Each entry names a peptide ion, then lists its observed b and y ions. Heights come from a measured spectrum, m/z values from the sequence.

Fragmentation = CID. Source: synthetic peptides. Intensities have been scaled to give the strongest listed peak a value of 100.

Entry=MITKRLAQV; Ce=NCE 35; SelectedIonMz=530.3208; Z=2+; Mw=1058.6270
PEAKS
  245.13 (20) (b2)
  246.14 (8) (y2)
  317.18 (2) (y3)
  346.18 (8) (b3)
  357.73 (13) (y6 2+)
  372.23 (1) (b6 2+)
  408.26 (58) (y7 2+)
  430.27 (4) (y4)
  464.80 (17) (y8 2+)
  471.78 (74) (b8 2+)
  474.27 (1) (b4)
  586.37 (20) (y5)
  630.38 (10) (b5)
  714.46 (24) (y6)
  743.46 (9) (b6)
  814.50 (34) (b7)
  815.51 (100) (y7)
  928.59 (5) (y8)
  942.56 (2) (b8)
$$$$

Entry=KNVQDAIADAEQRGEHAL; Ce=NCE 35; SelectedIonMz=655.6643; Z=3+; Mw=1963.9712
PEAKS
  203.14 (2) (y2)
  235.12 (1) (y4 2+)
  235.64 (1) (b4 2+)
  243.15 (1) (b2)
  263.63 (1) (y5 2+)
  340.20 (7) (y3)
  341.69 (1) (y6 2+)
  342.21 (3) (b3)
  385.21 (1) (b7 2+)
  405.71 (8) (y7 2+)
  420.73 (1) (b8 2+)
  469.24 (2) (y4)
  470.24 (2) (y8 2+)
  470.27 (2) (b4)
  478.25 (1) (b9 2+)
  505.75 (30) (y9 2+)
  513.76 (1) (b10 2+)
  526.26 (4) (y5)
  563.27 (6) (y10 2+)
  578.29 (1) (b11 2+)
  585.30 (11) (b5)
  598.79 (7) (y11 2+)
  642.31 (1) (b12 2+)
  655.33 (1) (y12 2+)
  690.85 (16) (y13 2+)
  720.37 (5) (b13 2+)
  748.36 (16) (y14 2+)
  748.88 (16) (b14 2+)
  769.42 (6) (b7)
  810.42 (5) (y7)
  812.39 (14) (y15 2+)
  813.40 (54) (b15 2+)
  840.46 (2) (b8)
  861.92 (30) (y16 2+)
  881.93 (32) (b16 2+)
  917.45 (9) (b17 2+)
  918.95 (100) (y17 2+)
  939.46 (5) (y8)
  955.48 (16) (b9)
  1010.50 (4) (y9)
  1026.52 (2) (b10)
  1125.53 (1) (y10)
  1155.56 (4) (b11)
  1196.57 (2) (y11)
  1283.62 (1) (b12)
  1309.65 (1) (y12)
  1380.69 (1) (y13)
  1495.71 (1) (y14)
$$$$

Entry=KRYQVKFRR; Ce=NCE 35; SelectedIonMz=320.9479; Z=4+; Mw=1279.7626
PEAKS
  111.08 (1) (y2 3+)
  143.11 (1) (b2 2+)
  160.10 (1) (y3 3+)
  166.11 (1) (y2 2+)
  175.12 (16) (y1)
  192.78 (1) (b4 3+)
  202.80 (1) (y4 3+)
  224.64 (5) (b3 2+)
  225.80 (1) (b5 3+)
  235.82 (2) (y5 3+)
  239.65 (5) (y3 2+)
  268.50 (12) (b6 3+)
  278.51 (1) (y6 3+)
  285.20 (2) (b2)
  303.70 (28) (y4 2+)
  331.22 (1) (y2)
  332.86 (13) (y7 3+)
  338.20 (1) (b5 2+)
  353.23 (28) (y5 2+)
  369.56 (24) (b8 3+)
  384.90 (100) (y8 3+)
  402.25 (3) (b6 2+)
  417.26 (7) (y6 2+)
  448.27 (2) (b3)
  478.29 (2) (y3)
  498.79 (14) (y7 2+)
  553.83 (1) (b8 2+)
  576.33 (1) (b4)
  576.84 (1) (y8 2+)
  606.38 (1) (y4)
  675.39 (1) (b5)
  705.45 (1) (y5)
$$$$

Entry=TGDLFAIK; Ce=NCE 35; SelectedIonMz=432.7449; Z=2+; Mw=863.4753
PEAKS
  147.11 (13) (y1)
  159.08 (28) (b2)
  260.20 (9) (y2)
  274.10 (38) (b3)
  296.20 (1) (y5 2+)
  331.23 (21) (y3)
  353.71 (1) (y6 2+)
  382.22 (1) (y7 2+)
  387.19 (14) (b4)
  478.30 (45) (y4)
  534.26 (9) (b5)
  591.39 (42) (y5)
  605.29 (10) (b6)
  706.41 (100) (y6)
  718.38 (20) (b7)
  763.43 (37) (y7)
$$$$

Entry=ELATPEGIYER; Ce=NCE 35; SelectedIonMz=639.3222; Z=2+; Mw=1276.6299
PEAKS
  243.13 (11) (b2)
  304.16 (4) (y2)
  314.17 (10) (b3)
  319.17 (1) (y5 2+)
  383.69 (1) (y6 2+)
  415.22 (34) (b4)
  432.22 (78) (y7 2+)
  467.22 (52) (y3)
  482.74 (29) (y8 2+)
  512.27 (1) (b5)
  518.26 (3) (y9 2+)
  574.80 (1) (y10 2+)
  580.31 (4) (y4)
  637.33 (2) (y5)
  641.31 (1) (b6)
  698.34 (1) (b7)
  766.37 (10) (y6)
  811.42 (7) (b8)
  863.43 (100) (y7)
  964.47 (37) (y8)
  974.48 (1) (b9)
  1035.51 (34) (y9)
  1103.53 (2) (b10)
  1148.59 (1) (y10)
$$$$

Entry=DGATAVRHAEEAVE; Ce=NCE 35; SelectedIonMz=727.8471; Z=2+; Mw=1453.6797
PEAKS
  244.09 (1) (b3)
  247.13 (1) (y2)
  318.17 (1) (y3)
  336.18 (1) (b7 2+)
  345.14 (1) (b4)
  404.71 (1) (b8 2+)
  416.18 (1) (b5)
  440.23 (1) (b9 2+)
  447.21 (1) (y4)
  504.75 (3) (b10 2+)
  515.25 (1) (b6)
  520.26 (1) (y9 2+)
  555.78 (2) (y10 2+)
  569.27 (22) (b11 2+)
  576.25 (1) (y5)
  604.79 (100) (b12 2+)
  641.82 (1) (y12 2+)
  647.29 (1) (y6)
  654.32 (47) (b13 2+)
  670.33 (7) (y13 2+)
  671.35 (3) (b7)
  784.35 (2) (y7)
  808.41 (3) (b8)
  879.44 (4) (b9)
  940.45 (3) (y8)
  1008.49 (4) (b10)
  1039.52 (2) (y9)
  1110.55 (1) (y10)
  1137.53 (1) (b11)
  1208.57 (2) (b12)
  1211.60 (1) (y11)
  1307.63 (1) (b13)
$$$$

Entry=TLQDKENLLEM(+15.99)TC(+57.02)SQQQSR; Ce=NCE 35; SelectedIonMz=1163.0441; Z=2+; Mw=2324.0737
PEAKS
  390.21 (6) (y3)
  458.22 (6) (b4)
  518.27 (7) (y4)
  528.29 (1) (b9 2+)
  571.24 (1) (y9 2+)
  586.32 (9) (b5)
  646.33 (12) (y5)
  666.33 (2) (b11 2+)
  692.30 (7) (y11 2+)
  715.36 (7) (b6)
  733.36 (31) (y6)
  829.41 (18) (b7)
  840.38 (1) (b14 2+)
  870.39 (3) (y14 2+)
  893.39 (43) (y7)
  934.44 (53) (y15 2+)
  942.49 (23) (b8)
  968.44 (13) (b16 2+)
  991.95 (25) (y16 2+)
  994.44 (39) (y8)
  1032.47 (14) (b17 2+)
  1055.57 (100) (b9)
  1055.98 (16) (y17 2+)
  1075.99 (9) (b18 2+)
  1141.47 (41) (y9)
  1184.62 (14) (b10)
  1270.52 (52) (y10)
  1331.65 (2) (b11)
  1383.60 (37) (y11)
  1432.70 (22) (b12)
  1496.68 (20) (y12)
  1610.73 (28) (y13)
  1739.77 (37) (y14)
  1807.82 (4) (b15)
  1867.86 (2) (y15)
  1982.89 (4) (y16)
$$$$

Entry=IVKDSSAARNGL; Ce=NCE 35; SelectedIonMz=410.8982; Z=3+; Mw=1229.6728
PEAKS
  132.10 (2) (y1)
  171.13 (1) (b3 2+)
  189.12 (2) (y2)
  213.16 (14) (b2)
  230.14 (1) (y4 2+)
  265.66 (6) (y5 2+)
  272.16 (1) (b5 2+)
  301.17 (11) (y6 2+)
  303.17 (2) (y3)
  315.68 (7) (b6 2+)
  341.25 (1) (b3)
  344.69 (3) (y7 2+)
  351.20 (12) (b7 2+)
  386.71 (2) (b8 2+)
  388.21 (1) (y8 2+)
  456.28 (1) (b4)
  459.27 (10) (y4)
  464.76 (8) (b9 2+)
  509.77 (100) (y10 2+)
  521.79 (7) (b10 2+)
  530.30 (34) (y5)
  543.31 (2) (b5)
  550.30 (20) (b11 2+)
  559.30 (34) (y11 2+)
  601.34 (12) (y6)
  630.35 (7) (b6)
  688.37 (2) (y7)
  701.38 (4) (b7)
  772.42 (1) (b8)
  775.41 (1) (y8)
  890.43 (1) (y9)
$$$$

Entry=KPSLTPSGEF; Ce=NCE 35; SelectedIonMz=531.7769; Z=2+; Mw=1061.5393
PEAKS
  166.09 (26) (y1)
  226.15 (9) (b2)
  264.16 (1) (b5 2+)
  295.13 (3) (y2)
  313.19 (1) (b3)
  352.15 (4) (y3)
  356.21 (1) (b7 2+)
  426.27 (48) (b4)
  439.18 (3) (y4)
  449.24 (46) (b9 2+)
  527.32 (7) (b5)
  536.24 (3) (y5)
  624.37 (2) (b6)
  637.28 (42) (y6)
  711.40 (15) (b7)
  750.37 (2) (y7)
  768.43 (14) (b8)
  837.40 (3) (y8)
  897.47 (100) (b9)
  934.45 (1) (y9)
$$$$

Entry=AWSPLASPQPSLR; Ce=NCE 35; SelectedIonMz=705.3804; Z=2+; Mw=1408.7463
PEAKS
  258.12 (4) (b2)
  288.20 (1) (y2)
  345.16 (9) (b3)
  375.24 (1) (y3)
  428.24 (1) (y8 2+)
  442.21 (1) (b4)
  472.29 (22) (y4)
  484.78 (1) (y9 2+)
  533.31 (100) (y10 2+)
  555.29 (10) (b5)
  576.82 (79) (y11 2+)
  600.35 (1) (y5)
  626.33 (31) (b6)
  669.86 (2) (y12 2+)
  697.40 (39) (y6)
  713.36 (6) (b7)
  784.43 (59) (y7)
  810.41 (1) (b8)
  855.47 (23) (y8)
  938.47 (13) (b9)
  968.55 (3) (y9)
  1035.53 (3) (b10)
  1065.61 (43) (y10)
  1122.56 (1) (b11)
  1152.64 (17) (y11)
  1235.64 (4) (b12)
$$$$

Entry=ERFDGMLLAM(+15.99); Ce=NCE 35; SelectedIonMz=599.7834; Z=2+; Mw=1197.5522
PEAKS
  237.09 (61) (y2)
  286.15 (3) (b2)
  303.14 (1) (b5 2+)
  350.17 (38) (y3)
  425.20 (2) (b7 2+)
  433.22 (3) (b3)
  463.26 (37) (y4)
  481.74 (9) (b8 2+)
  517.26 (18) (b9 2+)
  535.26 (3) (y9 2+)
  548.25 (7) (b4)
  605.27 (1) (b5)
  651.32 (5) (y6)
  736.31 (32) (b6)
  766.35 (2) (y7)
  849.39 (52) (b7)
  913.42 (4) (y8)
  962.48 (100) (b8)
  1033.51 (80) (b9)
  1069.52 (1) (y9)
$$$$

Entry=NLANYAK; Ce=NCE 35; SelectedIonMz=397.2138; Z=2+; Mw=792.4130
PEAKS
  147.11 (1) (y1)
  218.15 (1) (y2)
  228.13 (33) (b2)
  248.13 (1) (y4 2+)
  299.17 (4) (b3)
  340.19 (4) (y6 2+)
  381.21 (1) (y3)
  413.21 (1) (b4)
  495.26 (10) (y4)
  566.29 (100) (y5)
  576.28 (1) (b5)
  647.31 (1) (b6)
  679.38 (2) (y6)
$$$$